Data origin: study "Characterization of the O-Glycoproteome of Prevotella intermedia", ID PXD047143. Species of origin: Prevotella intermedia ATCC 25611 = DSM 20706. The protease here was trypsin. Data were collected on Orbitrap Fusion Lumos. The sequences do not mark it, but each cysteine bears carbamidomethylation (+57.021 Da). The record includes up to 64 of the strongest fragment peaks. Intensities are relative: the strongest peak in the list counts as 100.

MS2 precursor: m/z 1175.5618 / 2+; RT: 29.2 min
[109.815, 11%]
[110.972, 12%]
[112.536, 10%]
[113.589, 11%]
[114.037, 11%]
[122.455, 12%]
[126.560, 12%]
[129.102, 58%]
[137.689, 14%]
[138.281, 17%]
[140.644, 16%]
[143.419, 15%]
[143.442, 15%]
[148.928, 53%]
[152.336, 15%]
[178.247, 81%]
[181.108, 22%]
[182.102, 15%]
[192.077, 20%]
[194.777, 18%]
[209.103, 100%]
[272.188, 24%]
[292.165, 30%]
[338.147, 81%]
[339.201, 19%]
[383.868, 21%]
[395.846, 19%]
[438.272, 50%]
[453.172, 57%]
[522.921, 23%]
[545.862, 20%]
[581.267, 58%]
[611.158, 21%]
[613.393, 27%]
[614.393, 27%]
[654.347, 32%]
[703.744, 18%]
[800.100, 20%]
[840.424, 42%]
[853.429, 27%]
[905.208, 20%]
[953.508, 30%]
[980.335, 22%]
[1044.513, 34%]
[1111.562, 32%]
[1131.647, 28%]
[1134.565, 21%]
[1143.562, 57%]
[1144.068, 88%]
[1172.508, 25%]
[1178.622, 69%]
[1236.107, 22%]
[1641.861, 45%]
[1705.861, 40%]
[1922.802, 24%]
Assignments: y1-H2O 129.102, a2 181.108, b2 209.103, b3 338.147, int(LPQ) 339.201, y3 438.272, b4 453.172, b5 581.267, y5 654.347, y6 840.424, y7 953.508, parent-CH4SO++ 1143.562, parent-CH4SO++ isotope 1144.068, b10 1172.508, y9 1178.622, y14-CH4SO 1705.861
Potential peptides:
* AHEDKPM[+15.9949]SM[+15.9949]LPQIWTDYKK (almost certain, 99%)
Molecular formula: C104H160N26O32S2
Calculated mass: 2349.1133 Da
Precursor mass error: -1.8 ppm
Cleavages seen: 9 of 18
Precursor neutral mass: 2349.109 Da
Residues the ladder does not order: A1-H2, P6-L10, P11-Q12, T15-D16, Y17-K19